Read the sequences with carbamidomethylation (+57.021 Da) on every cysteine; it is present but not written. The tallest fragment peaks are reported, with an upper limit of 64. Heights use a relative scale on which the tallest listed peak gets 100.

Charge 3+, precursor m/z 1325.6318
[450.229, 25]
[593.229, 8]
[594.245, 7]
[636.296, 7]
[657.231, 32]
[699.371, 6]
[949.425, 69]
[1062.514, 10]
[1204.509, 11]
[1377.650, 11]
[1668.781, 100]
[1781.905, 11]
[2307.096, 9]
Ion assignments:
450.23 → y4
593.23 → b5-CH4SO
594.25 → b10-NH3^2
636.30 → y6
657.23 → b5
949.43 → y9
1062.51 → y10
1204.51 → b10
1377.65 → y13
1668.78 → y16
2307.10 → b20
Candidate sequences:
* M[+15.9949]EQHDPFGFVGLTYDDVLLLPGHTDVIPSEADTSSR - possible, 60%
* anything else - possible, 40%

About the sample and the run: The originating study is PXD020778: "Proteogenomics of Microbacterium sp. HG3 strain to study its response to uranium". Sampled organism(s): Microbacterium sp. Sample details: strain: HG3. Digestion enzyme: trypsin. For these measurements the instrument was Q Exactive HF.